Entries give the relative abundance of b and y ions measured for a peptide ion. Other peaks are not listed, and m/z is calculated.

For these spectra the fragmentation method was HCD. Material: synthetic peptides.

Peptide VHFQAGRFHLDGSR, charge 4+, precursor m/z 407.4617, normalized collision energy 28
{558.289, 999} <y10^2>
{434.199, 779} <y4>
{509.924, 759} <y13^3>
{319.172, 729} <y3>
{464.237, 629} <y12^3>
{622.318, 529} <y11^2>
{237.135, 519} <b2>
{695.852, 290} <y12^2>
{540.778, 200} <b9^2>
{547.283, 190} <y5>
{522.770, 170} <y9^2>
{274.145, 100} <y5^2>
{415.215, 90} <y11^3>
{175.119, 70} <y1>
{384.203, 70} <b3>
{398.714, 60} <b7^2>
{436.891, 50} <b11^3>
{472.248, 50} <b8^2>
{360.854, 30} <b9^3>
{684.342, 30} <y6>
{943.490, 30} <b8>
{262.151, 20} <y2>
{342.675, 20} <y6^2>
{372.528, 20} <y10^3>
{512.262, 20} <b4>
{831.411, 20} <y7>
{348.849, 10} <y9^3>

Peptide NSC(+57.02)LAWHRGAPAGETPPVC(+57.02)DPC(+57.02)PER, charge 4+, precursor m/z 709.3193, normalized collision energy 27
{804.870, 999} <b15^2>
{658.298, 649} <y5>
{613.768, 639} <y10^2>
{933.355, 290} <y7>
{754.347, 270} <b14^2>
{951.457, 230} <b18^2>
{1129.476, 210} <y9>
{329.652, 170} <y5^2>
{773.325, 140} <y6>
{1088.986, 100} <b20^2>
{401.214, 80} <y3>
{467.181, 80} <y7^2>
{1032.424, 80} <y8>
{536.916, 50} <b15^3>
{661.315, 50} <b12^2>
{1153.532, 50} <b10>
{387.166, 40} <y6^2>
{561.245, 40} <y4>
{577.270, 40} <b10^2>
{689.825, 40} <b13^2>
{1031.473, 40} <b19^2>
{175.119, 20} <y1>
{503.233, 20} <b14^3>
{565.242, 20} <y9^2>
{787.360, 20} <y21^3>
{853.397, 20} <b16^2>
{664.292, 10} <y11^2>
{869.372, 10} <b7>

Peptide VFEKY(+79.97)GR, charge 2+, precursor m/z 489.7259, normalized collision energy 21
{440.192, 999} <y6^2>
{732.308, 519} <y5>
{366.657, 470} <y5^2>
{247.144, 370} <b2>
{603.265, 330} <y4>
{475.170, 220} <y3>
{376.187, 110} <b3>
{879.376, 80} <y6>
{232.140, 40} <y2>
{302.136, 40} <y4^2>
{175.119, 20} <y1>
{804.333, 10} <b6>

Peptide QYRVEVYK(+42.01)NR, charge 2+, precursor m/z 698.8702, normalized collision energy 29
{949.510, 999} <y7>
{850.442, 929} <y6>
{721.399, 859} <y5>
{175.119, 799} <y1>
{622.331, 709} <y4>
{676.341, 589} <b5>
{1222.621, 589} <b9>
{938.473, 539} <b7>
{775.410, 500} <b6>
{1108.579, 430} <b8>
{448.230, 220} <b3>
{553.309, 220} <y8^2>
{459.267, 190} <y3>
{634.841, 130} <y9^2>

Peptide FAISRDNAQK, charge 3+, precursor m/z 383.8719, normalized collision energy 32
{466.251, 999} <y8^2>
{147.113, 979} <y1>
{501.770, 909} <y9^2>
{219.113, 549} <b2>
{818.411, 460} <y7>
{409.709, 450} <y7^2>
{275.171, 140} <y2>
{460.251, 140} <y4>
{804.400, 90} <b7>
{875.437, 90} <b8>
{346.208, 80} <y3>
{575.278, 50} <y5>

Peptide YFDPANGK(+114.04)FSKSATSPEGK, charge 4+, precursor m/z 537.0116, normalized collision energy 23
{612.302, 999} <y17^3>
{573.960, 519} <y16^3>
{311.139, 240} <b2>
{618.309, 230} <y6>
{661.325, 200} <y18^3>
{776.378, 180} <y8>
{689.346, 120} <y7>
{517.262, 110} <y5>
{426.166, 90} <b3>
{430.230, 90} <y4>
{719.370, 90} <y13^2>
{860.437, 80} <y16^2>
{204.134, 60} <y2>
{509.912, 40} <b13^3>
{504.233, 30} <b8^2>
{517.930, 30} <y14^3>
{811.910, 30} <y15^2>
{147.113, 20} <y1>

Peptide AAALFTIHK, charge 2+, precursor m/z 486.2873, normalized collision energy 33
{645.372, 999} <y5>
{143.081, 819} <b2>
{214.119, 759} <b3>
{284.172, 689} <y2>
{498.303, 410} <y4>
{758.456, 410} <y6>
{829.493, 400} <y7>
{147.113, 360} <y1>
{397.256, 140} <y3>
{415.250, 140} <y7^2>
{379.732, 120} <y6^2>
{323.190, 90} <y5^2>
{450.769, 80} <y8^2>
{327.203, 60} <b4>
{900.530, 50} <y8>

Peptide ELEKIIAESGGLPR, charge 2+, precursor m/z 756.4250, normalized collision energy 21
{899.495, 999} <y9>
{786.410, 709} <y8>
{613.356, 599} <b5>
{1012.579, 579} <y10>
{726.440, 390} <b6>
{635.362, 330} <y12^2>
{570.840, 320} <y11^2>
{586.331, 310} <y6>
{715.373, 310} <y7>
{272.172, 280} <y2>
{500.271, 210} <b4>
{797.477, 190} <b7>
{926.519, 180} <b8>
{372.177, 160} <b3>
{1240.678, 140} <b12>
{499.299, 130} <y5>
{442.277, 50} <y4>
{1140.674, 50} <y11>
{1269.716, 50} <y12>
{243.134, 40} <b2>
{385.256, 30} <y3>